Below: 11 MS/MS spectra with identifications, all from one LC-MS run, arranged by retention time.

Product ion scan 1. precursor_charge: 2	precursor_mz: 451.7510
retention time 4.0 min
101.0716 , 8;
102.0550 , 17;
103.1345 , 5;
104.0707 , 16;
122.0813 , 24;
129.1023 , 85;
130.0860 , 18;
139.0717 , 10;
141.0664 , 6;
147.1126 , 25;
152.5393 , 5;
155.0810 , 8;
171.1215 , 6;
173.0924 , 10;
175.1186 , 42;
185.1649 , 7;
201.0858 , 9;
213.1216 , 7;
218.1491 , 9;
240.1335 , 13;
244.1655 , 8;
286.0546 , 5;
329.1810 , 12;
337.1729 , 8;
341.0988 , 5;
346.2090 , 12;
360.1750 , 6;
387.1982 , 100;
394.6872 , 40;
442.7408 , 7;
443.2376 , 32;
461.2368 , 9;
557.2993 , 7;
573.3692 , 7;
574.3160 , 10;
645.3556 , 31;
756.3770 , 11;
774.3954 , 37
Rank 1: KEALDQAK
Estimated confidence: very high, 99%
Fragment matches: immonium Q at 101.0716 | immonium E at 102.0550 | y1-H2O at 129.1023 | y1-NH3 at 130.0860 | y1 at 147.1126 | b4-NH3²⁺ at 213.1216 | y2 at 218.1491 | b2-H2O at 240.1335 | b3 at 329.1810 | y3 at 346.2090 | precursor-H2O²⁺ at 442.7408 | precursor-NH3²⁺ at 443.2376 | y4 at 461.2368 | b5 at 557.2993 | y5 at 574.3160 | y6 at 645.3556 | b7 at 756.3770 | y7 at 774.3954

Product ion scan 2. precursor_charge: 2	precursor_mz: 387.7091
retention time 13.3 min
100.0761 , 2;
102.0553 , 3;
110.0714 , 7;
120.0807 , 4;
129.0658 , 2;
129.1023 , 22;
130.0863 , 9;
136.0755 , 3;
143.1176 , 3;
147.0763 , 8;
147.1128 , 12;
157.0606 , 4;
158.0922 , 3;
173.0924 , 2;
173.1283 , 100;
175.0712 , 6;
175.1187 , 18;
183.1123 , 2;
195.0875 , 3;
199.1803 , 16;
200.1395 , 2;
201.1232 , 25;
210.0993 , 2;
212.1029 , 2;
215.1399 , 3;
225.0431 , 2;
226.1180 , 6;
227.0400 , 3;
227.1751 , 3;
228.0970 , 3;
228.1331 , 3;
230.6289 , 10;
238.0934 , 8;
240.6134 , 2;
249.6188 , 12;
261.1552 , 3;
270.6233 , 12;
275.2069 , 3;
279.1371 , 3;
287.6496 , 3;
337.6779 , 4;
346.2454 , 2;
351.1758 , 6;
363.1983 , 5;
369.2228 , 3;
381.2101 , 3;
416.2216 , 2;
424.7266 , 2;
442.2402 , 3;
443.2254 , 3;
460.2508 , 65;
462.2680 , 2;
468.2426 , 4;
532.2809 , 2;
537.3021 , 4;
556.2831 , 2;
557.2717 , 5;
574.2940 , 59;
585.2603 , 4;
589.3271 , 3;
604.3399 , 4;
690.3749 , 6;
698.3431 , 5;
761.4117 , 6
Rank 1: SLNPSTR
Estimated confidence: high, 90%
Fragment matches: y1-NH3 at 158.0922 | a2 at 173.1283 | y1 at 175.1187 | b2-H2O at 183.1123 | int LN-CO at 200.1395 | b2 at 201.1232 | int NP at 212.1029 | int LN at 228.1331 | y4²⁺ at 230.6289 | y5-NH3²⁺ at 279.1371 | y5²⁺ at 287.6496 | y3 at 363.1983 | y4-H2O at 442.2402 | y4-NH3 at 443.2254 | y4 at 460.2508 | y5-H2O at 556.2831 | y5-NH3 at 557.2717 | y5 at 574.2940

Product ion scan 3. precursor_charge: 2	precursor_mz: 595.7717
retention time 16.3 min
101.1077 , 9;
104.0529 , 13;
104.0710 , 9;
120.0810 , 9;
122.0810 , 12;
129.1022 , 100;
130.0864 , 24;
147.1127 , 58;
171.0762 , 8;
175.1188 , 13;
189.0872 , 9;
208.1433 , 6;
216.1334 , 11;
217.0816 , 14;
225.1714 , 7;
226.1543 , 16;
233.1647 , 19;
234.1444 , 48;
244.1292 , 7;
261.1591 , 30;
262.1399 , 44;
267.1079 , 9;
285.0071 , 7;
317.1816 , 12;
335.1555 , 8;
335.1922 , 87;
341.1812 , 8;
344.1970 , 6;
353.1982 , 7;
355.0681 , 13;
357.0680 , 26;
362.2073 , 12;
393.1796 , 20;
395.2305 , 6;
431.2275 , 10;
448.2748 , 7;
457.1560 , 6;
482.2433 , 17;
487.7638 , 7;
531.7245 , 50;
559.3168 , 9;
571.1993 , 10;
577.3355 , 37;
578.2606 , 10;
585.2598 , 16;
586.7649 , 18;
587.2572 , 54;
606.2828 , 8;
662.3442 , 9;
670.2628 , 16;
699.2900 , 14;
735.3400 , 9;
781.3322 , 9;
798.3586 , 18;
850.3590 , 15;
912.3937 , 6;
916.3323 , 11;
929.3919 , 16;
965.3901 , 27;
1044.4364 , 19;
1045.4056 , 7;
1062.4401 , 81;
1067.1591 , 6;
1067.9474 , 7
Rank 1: KPDDENVMDK
Estimated confidence: very high, 99%
Fragment matches: a1 at 101.1077 | immonium M at 104.0529 | y1-H2O at 129.1022 | y1-NH3 at 130.0864 | y1 at 147.1127 | b2-H2O at 208.1433 | b2 at 226.1543 | y2-H2O at 244.1292 | y2 at 262.1399 | b3 at 341.1812 | y3 at 393.1796 | int PDDE at 457.1560 | y9²⁺ at 531.7245 | int PDDEN at 571.1993 | b5 at 585.2598 | precursor-H2O²⁺ at 586.7649 | precursor-NH3²⁺ at 587.2572 | y5 at 606.2828 | int PDDENV at 670.2628 | b6 at 699.2900 | y6 at 735.3400 | b7-NH3 at 781.3322 | b7 at 798.3586 | y7 at 850.3590 | b8 at 929.3919 | y8 at 965.3901 | b9 at 1044.4364 | y9-NH3 at 1045.4056 | y9 at 1062.4401

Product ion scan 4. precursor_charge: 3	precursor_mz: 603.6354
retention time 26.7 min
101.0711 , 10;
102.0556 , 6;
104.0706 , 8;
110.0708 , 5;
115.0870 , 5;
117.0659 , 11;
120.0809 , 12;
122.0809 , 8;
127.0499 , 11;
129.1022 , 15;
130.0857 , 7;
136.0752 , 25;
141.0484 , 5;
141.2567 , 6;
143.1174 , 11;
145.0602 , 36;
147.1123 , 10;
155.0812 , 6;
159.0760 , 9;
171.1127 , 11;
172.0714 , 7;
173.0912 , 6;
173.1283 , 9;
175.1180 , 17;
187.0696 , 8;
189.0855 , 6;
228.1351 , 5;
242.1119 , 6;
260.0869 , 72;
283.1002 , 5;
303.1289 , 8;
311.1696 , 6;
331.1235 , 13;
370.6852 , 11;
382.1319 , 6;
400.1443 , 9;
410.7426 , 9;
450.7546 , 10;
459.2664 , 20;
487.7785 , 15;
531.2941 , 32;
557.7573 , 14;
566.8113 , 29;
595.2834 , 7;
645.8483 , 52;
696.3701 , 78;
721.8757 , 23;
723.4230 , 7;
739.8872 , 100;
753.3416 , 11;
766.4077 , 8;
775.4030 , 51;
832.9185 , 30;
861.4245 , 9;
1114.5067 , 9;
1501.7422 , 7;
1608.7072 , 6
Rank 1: SGDASTSAASGPPPPTRPR
Estimated confidence: very high, 99%
Fragment matches: a2 at 117.0659 | b2-H2O at 127.0499 | b2 at 145.0602 | int GP at 155.0812 | int AS at 159.0760 | y1 at 175.1180 | int DA at 187.0696 | int ST at 189.0855 | int SGP at 242.1119 | b3 at 260.0869 | a4 at 303.1289 | b4 at 331.1235 | b5-H2O at 400.1443 | y7²⁺ at 410.7426 | y8-NH3²⁺ at 450.7546 | y8²⁺ at 459.2664 | y9²⁺ at 487.7785 | y10²⁺ at 531.2941 | y11²⁺ at 566.8113 | y13²⁺ at 645.8483 | y14²⁺ at 696.3701 | y6 at 723.4230 | y15²⁺ at 739.8872 | y16²⁺ at 775.4030 | y17²⁺ at 832.9185 | y18²⁺ at 861.4245

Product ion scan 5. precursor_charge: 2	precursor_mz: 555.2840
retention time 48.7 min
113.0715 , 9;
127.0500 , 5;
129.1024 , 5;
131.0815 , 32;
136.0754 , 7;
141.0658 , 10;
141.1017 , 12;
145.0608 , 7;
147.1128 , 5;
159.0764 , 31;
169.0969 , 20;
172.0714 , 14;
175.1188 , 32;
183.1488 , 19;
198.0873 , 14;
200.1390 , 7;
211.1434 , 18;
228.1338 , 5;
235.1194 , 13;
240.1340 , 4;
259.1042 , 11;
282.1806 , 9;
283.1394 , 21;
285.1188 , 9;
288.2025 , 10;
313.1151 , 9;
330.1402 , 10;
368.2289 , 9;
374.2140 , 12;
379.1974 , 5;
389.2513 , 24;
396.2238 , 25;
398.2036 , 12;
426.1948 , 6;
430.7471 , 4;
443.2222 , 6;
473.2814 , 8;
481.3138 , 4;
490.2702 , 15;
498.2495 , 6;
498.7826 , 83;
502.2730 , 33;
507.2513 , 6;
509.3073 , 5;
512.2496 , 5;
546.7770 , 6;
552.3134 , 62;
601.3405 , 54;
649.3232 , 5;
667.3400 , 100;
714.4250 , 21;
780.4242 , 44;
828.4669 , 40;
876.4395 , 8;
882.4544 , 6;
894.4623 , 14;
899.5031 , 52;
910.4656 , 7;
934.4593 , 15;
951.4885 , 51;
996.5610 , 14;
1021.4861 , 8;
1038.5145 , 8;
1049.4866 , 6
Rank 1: ASGNLDYTLR
Estimated confidence: very high, 99%
Fragment matches: int SG-H2O at 127.0500 | a2 at 131.0815 | immonium Y at 136.0754 | b2-H2O at 141.0658 | int SG at 145.0608 | b2 at 159.0764 | int GN at 172.0714 | y1 at 175.1188 | b3-H2O at 198.0873 | int NL-CO at 200.1390 | int NL at 228.1338 | int SGN at 259.1042 | y2 at 288.2025 | b4-NH3 at 313.1151 | b4 at 330.1402 | y3 at 389.2513 | b5-NH3 at 426.1948 | b5 at 443.2222 | y4 at 552.3134 | y5-H2O at 649.3232 | y5 at 667.3400 | y6 at 780.4242 | y7 at 894.4623 | y8-NH3 at 934.4593 | y8 at 951.4885 | y9-NH3 at 1021.4861 | y9 at 1038.5145
Further peaks fit a co-eluting peptide: LPANLVQAQR (2+), giving b2 at 211.1434 | b3 at 282.1806 | y3 at 374.2140 | b4 at 396.2238 | y4 at 502.2730 | b5 at 509.3073 | y5 at 601.3405 | y6 at 714.4250 | y7 at 828.4669 | y8 at 899.5031 | y9 at 996.5610

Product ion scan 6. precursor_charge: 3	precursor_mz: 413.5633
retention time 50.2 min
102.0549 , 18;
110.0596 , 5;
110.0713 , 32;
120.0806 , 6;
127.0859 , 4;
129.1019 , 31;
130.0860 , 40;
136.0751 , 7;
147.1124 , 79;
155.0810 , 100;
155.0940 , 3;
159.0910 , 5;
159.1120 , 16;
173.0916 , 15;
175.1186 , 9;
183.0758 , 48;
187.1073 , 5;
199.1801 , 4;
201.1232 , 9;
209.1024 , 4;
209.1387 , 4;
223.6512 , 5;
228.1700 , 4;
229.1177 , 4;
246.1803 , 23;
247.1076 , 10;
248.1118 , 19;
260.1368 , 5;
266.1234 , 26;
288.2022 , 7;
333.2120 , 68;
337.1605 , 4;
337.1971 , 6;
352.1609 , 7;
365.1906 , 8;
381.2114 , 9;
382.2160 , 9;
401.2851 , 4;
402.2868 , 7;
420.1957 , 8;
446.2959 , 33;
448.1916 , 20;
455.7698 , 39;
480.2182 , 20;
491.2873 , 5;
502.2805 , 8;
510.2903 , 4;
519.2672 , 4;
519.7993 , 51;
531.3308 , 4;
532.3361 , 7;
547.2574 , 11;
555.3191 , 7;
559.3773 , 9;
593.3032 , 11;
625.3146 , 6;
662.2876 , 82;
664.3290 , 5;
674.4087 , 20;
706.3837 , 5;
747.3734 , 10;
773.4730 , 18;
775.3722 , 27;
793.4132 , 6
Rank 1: EAGAHVDIISVK
Estimated confidence: very high, 99%
Fragment matches: a1 at 102.0549 | immonium H at 110.0713 | y1-H2O at 129.1019 | y1-NH3 at 130.0860 | y1 at 147.1124 | int SV-CO at 159.1120 | a2 at 173.0916 | b2-H2O at 183.0758 | int SV at 187.1073 | int IS at 201.1232 | int AH at 209.1024 | y4²⁺ at 223.6512 | y2-H2O at 228.1700 | int DI at 229.1177 | y2 at 246.1803 | int GAH at 266.1234 | y3 at 333.2120 | int AGAH at 337.1605 | int HVD at 352.1609 | int GAHV at 365.1906 | y4 at 446.2959 | b5-H2O at 448.1916 | y8²⁺ at 455.7698 | y9²⁺ at 491.2873 | y10²⁺ at 519.7993 | b6-H2O at 547.2574 | y11²⁺ at 555.3191 | y5 at 559.3773 | b7-H2O at 662.2876 | y6 at 674.4087 | y7 at 773.4730 | b8-H2O at 775.3722

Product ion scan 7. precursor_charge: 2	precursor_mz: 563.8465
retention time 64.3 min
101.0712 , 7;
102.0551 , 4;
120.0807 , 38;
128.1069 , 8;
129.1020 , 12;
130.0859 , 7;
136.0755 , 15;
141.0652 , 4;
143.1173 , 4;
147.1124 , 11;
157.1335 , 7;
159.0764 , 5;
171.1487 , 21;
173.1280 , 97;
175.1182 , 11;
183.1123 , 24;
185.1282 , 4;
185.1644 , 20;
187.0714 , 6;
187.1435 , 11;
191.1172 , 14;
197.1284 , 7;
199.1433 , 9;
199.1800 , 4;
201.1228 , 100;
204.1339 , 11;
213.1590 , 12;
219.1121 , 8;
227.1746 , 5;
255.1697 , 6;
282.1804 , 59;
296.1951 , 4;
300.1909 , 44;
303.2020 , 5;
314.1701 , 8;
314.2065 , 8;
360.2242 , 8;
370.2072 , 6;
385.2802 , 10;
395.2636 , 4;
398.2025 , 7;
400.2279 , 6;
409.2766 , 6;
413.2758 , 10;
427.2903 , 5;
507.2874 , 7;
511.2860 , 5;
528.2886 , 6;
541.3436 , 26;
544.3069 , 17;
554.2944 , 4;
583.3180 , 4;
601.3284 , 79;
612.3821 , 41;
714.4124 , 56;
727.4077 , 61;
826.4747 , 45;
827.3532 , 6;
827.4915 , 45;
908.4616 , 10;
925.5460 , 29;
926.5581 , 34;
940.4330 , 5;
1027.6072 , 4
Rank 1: VTVILGPSGVGK
Estimated confidence: very high, 99%
Fragment matches: y1-H2O at 129.1020 | y1-NH3 at 130.0859 | y1 at 147.1124 | a2 at 173.1280 | b2-H2O at 183.1123 | int VI-CO at 185.1644 | int IL-CO at 199.1800 | b2 at 201.1228 | y2 at 204.1339 | int VI at 213.1590 | int IL at 227.1746 | b3-H2O at 282.1804 | int TVI-H2O at 296.1951 | b3 at 300.1909 | y3 at 303.2020 | int TVI at 314.2065 | y4 at 360.2242 | a4 at 385.2802 | b4-H2O at 395.2636 | int PSGVG at 398.2025 | b4 at 413.2758 | int TVIL at 427.2903 | y6 at 544.3069 | y7-H2O at 583.3180 | y7 at 601.3284 | y8 at 714.4124 | y9 at 827.4915 | y10 at 926.5581 | y11 at 1027.6072

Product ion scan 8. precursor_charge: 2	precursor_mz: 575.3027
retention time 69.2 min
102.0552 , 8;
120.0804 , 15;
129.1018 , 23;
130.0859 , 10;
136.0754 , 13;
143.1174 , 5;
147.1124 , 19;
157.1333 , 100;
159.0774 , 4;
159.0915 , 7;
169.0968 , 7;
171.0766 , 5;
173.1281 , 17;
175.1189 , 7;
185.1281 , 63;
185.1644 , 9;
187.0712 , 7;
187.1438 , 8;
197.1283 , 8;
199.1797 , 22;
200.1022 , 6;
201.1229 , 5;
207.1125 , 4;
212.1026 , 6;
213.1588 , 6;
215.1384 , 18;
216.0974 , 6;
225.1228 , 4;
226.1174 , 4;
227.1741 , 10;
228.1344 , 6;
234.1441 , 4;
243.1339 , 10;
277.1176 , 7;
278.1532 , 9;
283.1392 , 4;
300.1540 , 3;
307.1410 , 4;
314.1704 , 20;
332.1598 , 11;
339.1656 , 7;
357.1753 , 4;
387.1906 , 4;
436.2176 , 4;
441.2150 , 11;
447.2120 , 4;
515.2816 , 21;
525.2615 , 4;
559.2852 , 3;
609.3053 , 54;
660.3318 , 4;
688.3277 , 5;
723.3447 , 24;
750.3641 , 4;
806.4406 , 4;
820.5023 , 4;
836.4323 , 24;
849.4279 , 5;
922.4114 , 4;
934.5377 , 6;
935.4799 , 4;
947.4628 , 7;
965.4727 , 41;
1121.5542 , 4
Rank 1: ALELNPAYMK
Estimated confidence: very high, 99%
Fragment matches: immonium E at 102.0552 | y1-H2O at 129.1018 | y1-NH3 at 130.0859 | immonium Y at 136.0754 | y1 at 147.1124 | a2 at 157.1333 | int PA at 169.0968 | b2 at 185.1281 | int NP at 212.1026 | int LE-CO at 215.1384 | int LE-H2O at 225.1228 | int LN at 228.1344 | int LE at 243.1339 | y2 at 278.1532 | int NPA at 283.1392 | b3 at 314.1704 | int PAY at 332.1598 | int ELN-H2O at 339.1656 | int ELN at 357.1753 | y3 at 441.2150 | y5 at 609.3053 | y6 at 723.3447 | y7 at 836.4323 | y8-H2O at 947.4628 | y8 at 965.4727

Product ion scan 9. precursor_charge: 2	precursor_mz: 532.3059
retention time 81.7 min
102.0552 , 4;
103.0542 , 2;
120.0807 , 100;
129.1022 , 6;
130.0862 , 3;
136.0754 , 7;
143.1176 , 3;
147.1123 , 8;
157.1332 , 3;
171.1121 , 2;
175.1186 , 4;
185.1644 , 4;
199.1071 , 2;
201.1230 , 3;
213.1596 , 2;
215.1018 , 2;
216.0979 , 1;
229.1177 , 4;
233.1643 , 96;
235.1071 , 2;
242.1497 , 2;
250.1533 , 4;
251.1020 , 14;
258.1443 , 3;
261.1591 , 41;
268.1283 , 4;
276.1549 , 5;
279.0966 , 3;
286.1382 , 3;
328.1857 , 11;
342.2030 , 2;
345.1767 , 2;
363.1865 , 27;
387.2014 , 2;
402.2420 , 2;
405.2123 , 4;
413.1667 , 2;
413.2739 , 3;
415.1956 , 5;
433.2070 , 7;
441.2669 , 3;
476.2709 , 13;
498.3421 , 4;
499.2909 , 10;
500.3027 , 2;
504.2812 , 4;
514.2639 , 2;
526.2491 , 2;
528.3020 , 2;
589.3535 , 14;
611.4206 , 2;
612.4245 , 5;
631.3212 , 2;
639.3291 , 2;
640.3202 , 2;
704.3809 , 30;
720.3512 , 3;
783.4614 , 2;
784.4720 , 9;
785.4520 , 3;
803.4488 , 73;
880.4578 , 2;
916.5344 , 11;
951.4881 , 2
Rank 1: FLVDIISEK
Estimated confidence: very high, 99%
Fragment matches: immonium E at 102.0552 | immonium F at 120.0807 | y1-H2O at 129.1022 | y1-NH3 at 130.0862 | y1 at 147.1123 | int LV-CO at 185.1644 | int IS at 201.1230 | int LV at 213.1596 | int VD at 215.1018 | int DI at 229.1177 | a2 at 233.1643 | y2-H2O at 258.1443 | b2 at 261.1591 | y2 at 276.1549 | int LVD at 328.1857 | int DII at 342.2030 | y3-H2O at 345.1767 | y3 at 363.1865 | int LVDI at 441.2669 | y4 at 476.2709 | y5 at 589.3535 | y6 at 704.3809 | y7 at 803.4488 | y8 at 916.5344

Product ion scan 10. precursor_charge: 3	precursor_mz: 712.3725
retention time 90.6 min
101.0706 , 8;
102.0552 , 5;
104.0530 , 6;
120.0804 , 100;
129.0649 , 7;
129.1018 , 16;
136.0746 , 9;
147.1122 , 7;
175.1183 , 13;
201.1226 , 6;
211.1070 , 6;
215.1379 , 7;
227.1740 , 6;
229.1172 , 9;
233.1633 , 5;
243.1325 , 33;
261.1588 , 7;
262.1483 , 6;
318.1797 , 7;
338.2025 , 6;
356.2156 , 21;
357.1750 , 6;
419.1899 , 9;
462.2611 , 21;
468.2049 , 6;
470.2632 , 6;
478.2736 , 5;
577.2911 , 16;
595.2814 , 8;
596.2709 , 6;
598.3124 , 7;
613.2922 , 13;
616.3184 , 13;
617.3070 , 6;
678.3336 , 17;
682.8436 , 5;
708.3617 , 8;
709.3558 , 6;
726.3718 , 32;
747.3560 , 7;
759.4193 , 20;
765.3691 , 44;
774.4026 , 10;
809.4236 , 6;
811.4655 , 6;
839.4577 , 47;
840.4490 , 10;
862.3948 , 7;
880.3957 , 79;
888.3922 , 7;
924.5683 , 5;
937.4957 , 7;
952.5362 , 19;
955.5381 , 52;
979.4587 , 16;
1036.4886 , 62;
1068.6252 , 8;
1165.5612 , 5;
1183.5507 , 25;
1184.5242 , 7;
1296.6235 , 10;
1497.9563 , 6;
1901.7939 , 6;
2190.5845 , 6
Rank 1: LGAQAGDLILFGVDSTDTVSR
Estimated confidence: very high, 99%
Fragment matches: immonium Q at 101.0706 | immonium F at 120.0804 | int GA at 129.0649 | y1 at 175.1183 | int TV at 201.1226 | int LI at 227.1740 | int DL at 229.1172 | int LF-CO at 233.1633 | int LF at 261.1588 | y2 at 262.1483 | int LFG at 318.1797 | int AGDL at 357.1750 | int FGVD at 419.1899 | y4 at 462.2611 | y5 at 577.2911 | b7-H2O at 595.2814 | b7-NH3 at 596.2709 | b7 at 613.2922 | y6 at 678.3336 | b8-H2O at 708.3617 | b8-NH3 at 709.3558 | b8 at 726.3718 | y7-H2O at 747.3560 | y7 at 765.3691 | a9 at 811.4655 | b9 at 839.4577 | y8-H2O at 862.3948 | y8 at 880.3957 | b10 at 952.5362 | y9 at 979.4587 | y10 at 1036.4886 | y11-H2O at 1165.5612 | y11 at 1183.5507 | y12 at 1296.6235
Further peaks fit a co-eluting peptide: ELLLPVPTLVDSK (2+), giving y1 at 147.1122 | b2 at 243.1325 | b3 at 356.2156 | y7 at 759.4193 | y9 at 955.5381 | y10 at 1068.6252

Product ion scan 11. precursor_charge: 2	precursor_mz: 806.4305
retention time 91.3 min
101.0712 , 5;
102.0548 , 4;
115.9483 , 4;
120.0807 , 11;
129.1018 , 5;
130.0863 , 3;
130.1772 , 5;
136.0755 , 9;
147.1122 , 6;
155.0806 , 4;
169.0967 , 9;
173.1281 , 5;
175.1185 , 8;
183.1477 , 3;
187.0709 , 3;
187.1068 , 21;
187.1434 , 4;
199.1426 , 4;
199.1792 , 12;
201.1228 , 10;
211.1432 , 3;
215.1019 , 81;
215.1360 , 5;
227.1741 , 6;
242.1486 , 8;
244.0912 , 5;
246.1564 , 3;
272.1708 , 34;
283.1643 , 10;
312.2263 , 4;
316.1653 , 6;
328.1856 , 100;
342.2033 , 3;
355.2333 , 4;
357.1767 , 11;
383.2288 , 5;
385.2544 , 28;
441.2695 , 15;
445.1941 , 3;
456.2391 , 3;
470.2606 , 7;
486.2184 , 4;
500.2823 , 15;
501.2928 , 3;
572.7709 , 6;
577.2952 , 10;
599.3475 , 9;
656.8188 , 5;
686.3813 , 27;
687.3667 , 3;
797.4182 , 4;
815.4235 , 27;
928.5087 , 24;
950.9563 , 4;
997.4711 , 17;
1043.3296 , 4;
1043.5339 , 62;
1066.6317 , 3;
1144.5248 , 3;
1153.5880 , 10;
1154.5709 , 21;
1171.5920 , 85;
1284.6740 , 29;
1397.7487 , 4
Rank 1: DVLIQDLESVDLPR
Estimated confidence: very high, 99%
Fragment matches: immonium Q at 101.0712 | immonium E at 102.0548 | y1 at 175.1185 | int LP-CO at 183.1477 | a2 at 187.1068 | int LI-CO at 199.1792 | int LP at 211.1432 | b2 at 215.1019 | int LI at 227.1741 | int IQ at 242.1486 | int QD at 244.0912 | y2 at 272.1708 | b3 at 328.1856 | int LIQ at 355.2333 | int IQD at 357.1767 | y3 at 385.2544 | b4 at 441.2695 | int DLES at 445.1941 | y8-NH3²⁺ at 456.2391 | int LIQD at 470.2606 | int QDLE at 486.2184 | y4 at 500.2823 | y10-H2O²⁺ at 577.2952 | y5 at 599.3475 | y6 at 686.3813 | precursor-H2O²⁺ at 797.4182 | y7 at 815.4235 | y8 at 928.5087 | y9 at 1043.5339 | y10-H2O at 1153.5880 | y10-NH3 at 1154.5709 | y10 at 1171.5920 | y11 at 1284.6740 | y12 at 1397.7487

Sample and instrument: The sample is from Marchantia polymorpha. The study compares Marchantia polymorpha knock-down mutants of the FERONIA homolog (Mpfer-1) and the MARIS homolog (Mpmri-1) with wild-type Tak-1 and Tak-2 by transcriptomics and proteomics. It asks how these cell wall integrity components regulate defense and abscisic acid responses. The sample: run type: fraction series; material: thallus with rhizoids; pooled conditions: Tak-1, Tak-2, Mpfer-1, Mpmri-1; extract: strong cation exchange fractionation; fraction: SCX fraction 6. Digestion protease: trypsin. How were the spectra acquired? On Q Exactive Plus, using HCD.